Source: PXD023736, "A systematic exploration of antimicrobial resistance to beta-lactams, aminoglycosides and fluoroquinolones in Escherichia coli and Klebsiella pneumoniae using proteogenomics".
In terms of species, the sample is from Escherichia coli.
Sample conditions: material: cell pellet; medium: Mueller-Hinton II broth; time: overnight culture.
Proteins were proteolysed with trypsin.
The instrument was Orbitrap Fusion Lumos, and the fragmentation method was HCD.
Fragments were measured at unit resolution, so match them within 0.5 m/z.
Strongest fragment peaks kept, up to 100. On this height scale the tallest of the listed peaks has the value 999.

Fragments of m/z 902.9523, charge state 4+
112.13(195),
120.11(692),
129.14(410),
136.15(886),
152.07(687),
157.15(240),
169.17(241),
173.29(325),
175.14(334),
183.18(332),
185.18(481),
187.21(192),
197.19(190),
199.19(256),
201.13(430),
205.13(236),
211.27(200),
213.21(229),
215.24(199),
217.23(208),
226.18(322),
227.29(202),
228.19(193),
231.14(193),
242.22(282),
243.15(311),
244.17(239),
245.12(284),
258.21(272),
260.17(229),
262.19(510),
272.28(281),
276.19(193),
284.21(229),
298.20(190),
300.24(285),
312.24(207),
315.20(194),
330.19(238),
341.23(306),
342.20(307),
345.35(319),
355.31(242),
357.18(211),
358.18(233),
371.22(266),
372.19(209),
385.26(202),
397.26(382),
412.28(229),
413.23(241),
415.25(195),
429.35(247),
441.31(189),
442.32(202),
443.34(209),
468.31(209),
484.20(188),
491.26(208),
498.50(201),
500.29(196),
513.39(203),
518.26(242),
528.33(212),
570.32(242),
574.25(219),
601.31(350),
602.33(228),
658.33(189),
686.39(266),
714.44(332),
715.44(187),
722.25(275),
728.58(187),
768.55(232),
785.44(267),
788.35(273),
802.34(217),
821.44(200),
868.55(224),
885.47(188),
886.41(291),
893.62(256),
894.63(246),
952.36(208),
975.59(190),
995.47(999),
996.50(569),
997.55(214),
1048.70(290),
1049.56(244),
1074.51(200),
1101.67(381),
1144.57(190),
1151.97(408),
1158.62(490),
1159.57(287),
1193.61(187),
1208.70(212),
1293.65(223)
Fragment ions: y1 +R 175.14; y3 +AV 345.35; y3 2+ 173.29; y8 995.47; y8 2+ 498.50; y9 +Y 1158.62; y19 2+ 1151.97; b2 +FG 205.13; b3 +G 262.19; y1-H2O 157.15; y4-H2O 442.32; a4 397.26; a5 468.31; immonium F 120.11; immonium Y 136.15; y8 13C 996.50; y9 13C 1159.57
Proposed peptides: {"FGGYAQSGLLAEITPDKAFQDKLYPFTW(+3.99)DAVR": 0.35}